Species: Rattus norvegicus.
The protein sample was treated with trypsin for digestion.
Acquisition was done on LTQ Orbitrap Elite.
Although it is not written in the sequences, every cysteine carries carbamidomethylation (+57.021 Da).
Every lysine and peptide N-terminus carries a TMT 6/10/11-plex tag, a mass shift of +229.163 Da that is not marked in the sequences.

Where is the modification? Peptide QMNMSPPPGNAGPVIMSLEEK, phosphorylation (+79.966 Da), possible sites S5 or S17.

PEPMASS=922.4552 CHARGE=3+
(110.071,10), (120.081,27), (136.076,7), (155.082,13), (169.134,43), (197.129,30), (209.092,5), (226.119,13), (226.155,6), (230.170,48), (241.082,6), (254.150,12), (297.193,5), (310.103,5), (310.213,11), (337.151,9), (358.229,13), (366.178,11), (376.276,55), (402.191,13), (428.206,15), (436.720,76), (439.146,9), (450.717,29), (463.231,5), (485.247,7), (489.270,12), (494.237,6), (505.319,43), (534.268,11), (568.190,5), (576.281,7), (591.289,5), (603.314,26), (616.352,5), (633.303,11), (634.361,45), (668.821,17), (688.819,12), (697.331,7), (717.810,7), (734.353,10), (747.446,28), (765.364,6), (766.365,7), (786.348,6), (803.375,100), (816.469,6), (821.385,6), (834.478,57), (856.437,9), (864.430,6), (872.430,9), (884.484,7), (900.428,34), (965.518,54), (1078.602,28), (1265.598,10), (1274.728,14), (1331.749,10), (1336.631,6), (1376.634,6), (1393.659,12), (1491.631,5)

Agreement with y5 at 834.478, y6 at 965.518 and y7 at 1078.602 is found for S5 but not for S17. With the modification at S5, the peptide reads QMNMS[Phospho]PPPGNAGPVIMSLEEK.

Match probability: 99%
Labelled peaks:
- 376.276: y1
- 505.319: y2
- 634.361: y3
- 747.446: y4
- 834.478: y5
- 965.518: y6
- 1078.602: y7
- 1274.728: y9
- 1331.749: y10
- 884.484: y15++
- 358.229: b1
- 489.270: b2
- 603.314: b3
- 734.353: b4
- 1491.631: b12
- 616.352: y3-H2O
- 816.469: y5-H2O
- 803.375: b5-H3PO4
- 900.428: b6-H3PO4
- 1265.598: b10-H3PO4
- 1336.631: b11-H3PO4
- 1393.659: b12-H3PO4
- 155.082: internal-PG
- 169.134: internal-PV-CO
- 197.129: internal-PV
- 226.119: internal-AGP
- 254.150: internal-GPV
- 310.213: internal-PVI
- 366.178: internal-PPGN
- 463.231: internal-PPPGN
- 494.237: internal-PPGNAG
- 534.268: internal-PPPGNA
- 230.170: tag ion